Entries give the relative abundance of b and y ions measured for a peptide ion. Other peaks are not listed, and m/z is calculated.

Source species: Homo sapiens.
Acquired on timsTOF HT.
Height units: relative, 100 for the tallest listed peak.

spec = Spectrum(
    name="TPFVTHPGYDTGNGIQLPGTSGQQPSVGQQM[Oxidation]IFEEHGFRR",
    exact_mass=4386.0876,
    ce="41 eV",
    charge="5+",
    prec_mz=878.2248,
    peakList=[
    (1685.792, 13, "b16"),
    (1557.762, 12, "y28 2+"),
    (1557.733, 17, "b15"),
    (1444.649, 14, "b14"),
    (1415.688, 19, "y25 2+"),
    (1397.675, 11, "b28 2+"),
    (1387.628, 26, "b13"),
    (1351.659, 14, "y24 2+"),
    (1319.630, 19, "b26 2+"),
    (1295.117, 39, "y23 2+"),
    (1273.585, 14, "b12"),
    (1246.590, 44, "y22 2+"),
    (1227.588, 13, "b24 2+"),
    (1218.080, 17, "y21 2+"),
    (1216.563, 14, "b11"),
    (1190.607, 20, "y9"),
    (1167.556, 21, "y20 2+"),
    (1163.559, 9, "b23 2+"),
    (1124.040, 15, "y19 2+"),
    (1115.516, 22, "b10"),
    (1099.529, 30, "b22 2+"),
    (1095.529, 25, "y18 2+"),
    (1031.500, 16, "y17 2+"),
    (1027.503, 15, "b20 2+"),
    (1000.489, 26, "b9"),
    (976.979, 25, "b19 2+"),
    (967.471, 100, "y16 2+"),
    (918.944, 54, "y15 2+"),
    (899.942, 28, "b17 2+"),
    (875.428, 26, "y14 2+"),
    (843.400, 44, "b16 2+"),
    (837.425, 19, "b8"),
    (825.894, 13, "y13 2+"),
    (801.411, 11, "y6"),
    (780.404, 20, "b7"),
    (779.370, 42, "b15 2+"),
    (733.354, 23, "y11 2+"),
    (722.828, 78, "b14 2+"),
    (694.318, 34, "b13 2+"),
    (683.351, 26, "b6"),
    (672.369, 20, "y5"),
    (669.325, 32, "y10 2+"),
    (637.296, 32, "b12 2+"),
    (608.785, 23, "b11 2+"),
    (558.261, 12, "b10 2+"),
    (546.292, 23, "b5"),
    (539.265, 42, "y8 2+"),
    (535.310, 26, "y4"),
    (465.731, 19, "y7 2+"),
    (445.245, 30, "b4"),
    (346.176, 35, "b3"),
    (336.688, 41, "y5 2+"),
    (268.159, 42, "y4 2+")
]
)

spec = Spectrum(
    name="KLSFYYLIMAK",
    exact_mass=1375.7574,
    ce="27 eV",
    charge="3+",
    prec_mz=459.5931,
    peakList=[
    (901.485, 41, "y7"),
    (802.413, 48, "b6"),
    (639.350, 42, "b5"),
    (575.359, 88, "y5"),
    (476.287, 100, "b4"),
    (462.274, 59, "y4"),
    (349.190, 54, "y3")
]
)

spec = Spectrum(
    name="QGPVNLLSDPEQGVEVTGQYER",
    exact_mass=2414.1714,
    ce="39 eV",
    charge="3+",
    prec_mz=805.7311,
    peakList=[
    (1563.765, 15, "b15"),
    (1491.707, 11, "y13"),
    (1394.655, 10, "y12"),
    (1335.654, 15, "b13"),
    (1278.632, 12, "b12"),
    (1265.612, 10, "y11"),
    (1150.574, 16, "b11"),
    (1137.553, 14, "y10"),
    (1080.532, 11, "y9"),
    (1021.531, 15, "b10"),
    (981.464, 43, "y8"),
    (924.479, 35, "b9"),
    (852.421, 38, "y7"),
    (809.452, 59, "b8"),
    (803.871, 13, "y14 2+"),
    (753.353, 95, "y6"),
    (746.357, 22, "y13 2+"),
    (722.420, 100, "b7"),
    (652.305, 57, "y5"),
    (633.310, 17, "y11 2+"),
    (609.336, 23, "b6"),
    (595.283, 11, "y4"),
    (496.251, 12, "b5"),
    (491.235, 24, "y8 2+"),
    (467.225, 15, "y3"),
    (426.714, 25, "y7 2+"),
    (382.208, 21, "b4"),
    (304.162, 14, "y2"),
    (298.145, 22, "y4 2+")
]
)

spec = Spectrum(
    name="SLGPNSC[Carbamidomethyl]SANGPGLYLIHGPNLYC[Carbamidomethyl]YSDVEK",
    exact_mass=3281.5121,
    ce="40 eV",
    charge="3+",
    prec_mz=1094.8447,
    peakList=[
    (1541.705, 58, "y28 2+"),
    (1513.195, 81, "y27 2+"),
    (1444.641, 33, "y12"),
    (1407.647, 43, "y25 2+"),
    (1387.620, 58, "y11"),
    (1364.131, 62, "y24 2+"),
    (1312.595, 47, "b14"),
    (1284.115, 77, "y23 2+"),
    (1240.599, 41, "y22 2+"),
    (1205.081, 72, "y21 2+"),
    (1199.511, 47, "b13"),
    (1176.524, 43, "y9"),
    (1148.059, 77, "y20 2+"),
    (1119.549, 53, "y19 2+"),
    (1110.547, 51, "b22 2+"),
    (1054.005, 64, "b21 2+"),
    (988.415, 60, "b10"),
    (985.969, 83, "y16 2+"),
    (948.457, 88, "b19 2+"),
    (919.946, 61, "b18 2+"),
    (904.438, 100, "y15 2+"),
    (900.377, 42, "y7"),
    (874.372, 41, "b9"),
    (847.896, 42, "y14 2+"),
    (803.335, 69, "b8"),
    (791.354, 74, "y13 2+"),
    (740.346, 47, "y6"),
    (722.824, 60, "y12 2+"),
    (716.303, 41, "b7"),
    (577.283, 74, "y5"),
    (556.273, 50, "b6"),
    (469.241, 33, "b5"),
    (375.224, 42, "y3"),
    (276.155, 47, "y2")
]
)

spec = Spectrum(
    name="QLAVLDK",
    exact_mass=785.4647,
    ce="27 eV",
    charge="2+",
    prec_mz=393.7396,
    peakList=[
    (658.413, 73, "y6"),
    (640.366, 21, "b6"),
    (545.329, 54, "y5"),
    (474.292, 75, "y4"),
    (412.255, 24, "b4"),
    (375.224, 100, "y3"),
    (262.140, 70, "y2")
]
)

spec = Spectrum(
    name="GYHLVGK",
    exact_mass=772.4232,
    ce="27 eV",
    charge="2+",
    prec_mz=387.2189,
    peakList=[
    (570.303, 25, "b5"),
    (553.346, 35, "y5"),
    (471.235, 31, "b4"),
    (416.287, 50, "y4"),
    (358.151, 100, "b3"),
    (303.203, 33, "y3"),
    (204.134, 35, "y2")
]
)

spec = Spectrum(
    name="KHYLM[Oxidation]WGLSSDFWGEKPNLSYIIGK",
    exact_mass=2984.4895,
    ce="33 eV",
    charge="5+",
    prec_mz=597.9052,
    peakList=[
    (1334.620, 37, "b11"),
    (1004.578, 28, "y9"),
    (932.445, 48, "b7"),
    (875.423, 78, "b6"),
    (793.482, 62, "y7"),
    (741.348, 96, "b12 2+"),
    (689.344, 40, "b5"),
    (680.398, 46, "y6"),
    (659.872, 100, "y12 2+"),
    (593.366, 48, "y5"),
    (566.840, 65, "y10 2+"),
    (523.268, 87, "b8 2+"),
    (430.302, 62, "y4"),
    (429.224, 44, "b3"),
    (266.161, 86, "b2")
]
)

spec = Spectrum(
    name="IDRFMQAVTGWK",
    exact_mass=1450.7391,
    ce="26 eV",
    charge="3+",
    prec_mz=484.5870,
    peakList=[
    (961.492, 23, "b8"),
    (920.466, 38, "y8"),
    (862.424, 78, "b7"),
    (791.387, 73, "b6"),
    (789.425, 44, "y7"),
    (669.835, 79, "y11 2+"),
    (663.328, 73, "b5"),
    (661.367, 41, "y6"),
    (612.321, 56, "y10 2+"),
    (590.330, 70, "y5"),
    (532.288, 87, "b4"),
    (491.261, 100, "y4"),
    (396.197, 54, "b6 2+"),
    (395.216, 81, "y7 2+"),
    (390.214, 33, "y3"),
    (385.219, 48, "b3"),
    (333.192, 73, "y2")
]
)

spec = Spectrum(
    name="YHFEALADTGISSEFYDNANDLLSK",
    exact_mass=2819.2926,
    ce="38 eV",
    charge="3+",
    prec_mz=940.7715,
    peakList=[
    (1602.728, 17, "y14"),
    (1521.686, 50, "b14"),
    (1428.664, 21, "y12"),
    (1329.122, 36, "y24 2+"),
    (1305.611, 20, "b12"),
    (1299.622, 44, "y11"),
    (1294.085, 68, "b23 2+"),
    (1237.543, 61, "b22 2+"),
    (1218.579, 37, "b11"),
    (1181.001, 36, "b21 2+"),
    (1152.553, 24, "y10"),
    (1123.487, 69, "b20 2+"),
    (1122.537, 37, "y21 2+"),
    (1105.495, 100, "b10"),
    (1066.466, 56, "b19 2+"),
    (1048.473, 56, "b9"),
    (1030.476, 31, "y19 2+"),
    (989.490, 50, "y9"),
    (973.926, 50, "b17 2+"),
    (947.426, 42, "b8"),
    (937.444, 51, "y17 2+"),
    (916.412, 28, "b16 2+"),
    (886.921, 50, "y16 2+"),
    (874.463, 42, "y8"),
    (834.881, 34, "b15 2+"),
    (832.399, 96, "b7"),
    (801.868, 50, "y14 2+"),
    (761.362, 54, "b6"),
    (761.346, 18, "b14 2+"),
    (760.420, 19, "y7"),
    (758.352, 39, "y13 2+"),
    (689.383, 37, "y6"),
    (653.309, 52, "b12 2+"),
    (648.278, 58, "b5"),
    (609.793, 72, "b11 2+"),
    (577.241, 26, "b4"),
    (576.780, 59, "y10 2+"),
    (575.340, 38, "y5"),
    (553.251, 39, "b10 2+"),
    (474.217, 56, "b8 2+"),
    (460.313, 41, "y4"),
    (416.703, 59, "b7 2+"),
    (347.229, 36, "y3"),
    (301.130, 34, "b2"),
    (234.145, 31, "y2")
]
)

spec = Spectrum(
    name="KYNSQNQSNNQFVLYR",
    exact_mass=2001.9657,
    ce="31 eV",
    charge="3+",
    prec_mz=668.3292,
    peakList=[
    (1453.646, 47, "b12"),
    (1140.580, 20, "y9"),
    (1064.476, 35, "b9"),
    (1053.548, 46, "y8"),
    (950.433, 13, "b8"),
    (939.505, 22, "y7"),
    (863.401, 19, "b7"),
    (825.462, 26, "y6"),
    (776.861, 25, "b13 2+"),
    (735.342, 22, "b6"),
    (727.326, 48, "b12 2+"),
    (697.403, 86, "y5"),
    (691.844, 21, "y11 2+"),
    (653.792, 34, "b11 2+"),
    (621.299, 37, "b5"),
    (589.763, 43, "b10 2+"),
    (550.335, 100, "y4"),
    (532.741, 93, "b9 2+"),
    (527.277, 31, "y8 2+"),
    (493.241, 29, "b4"),
    (475.720, 53, "b8 2+"),
    (470.256, 54, "y7 2+"),
    (451.266, 53, "y3"),
    (432.204, 42, "b7 2+"),
    (413.235, 22, "y6 2+"),
    (406.208, 94, "b3"),
    (338.182, 35, "y2"),
    (292.166, 45, "b2")
]
)

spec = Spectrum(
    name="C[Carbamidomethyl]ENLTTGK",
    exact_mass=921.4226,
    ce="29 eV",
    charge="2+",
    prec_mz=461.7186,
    peakList=[
    (762.399, 31, "y7"),
    (633.357, 100, "y6"),
    (519.314, 38, "y5"),
    (406.230, 85, "y4"),
    (404.123, 82, "b3"),
    (305.182, 68, "y3"),
    (290.081, 79, "b2")
]
)

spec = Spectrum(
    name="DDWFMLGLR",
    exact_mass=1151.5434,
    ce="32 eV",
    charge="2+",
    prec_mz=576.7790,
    peakList=[
    (922.497, 53, "y7"),
    (736.417, 20, "y6"),
    (589.349, 100, "y5"),
    (564.209, 12, "b4"),
    (458.309, 40, "y4"),
    (417.140, 54, "b3"),
    (345.224, 30, "y3")
]
)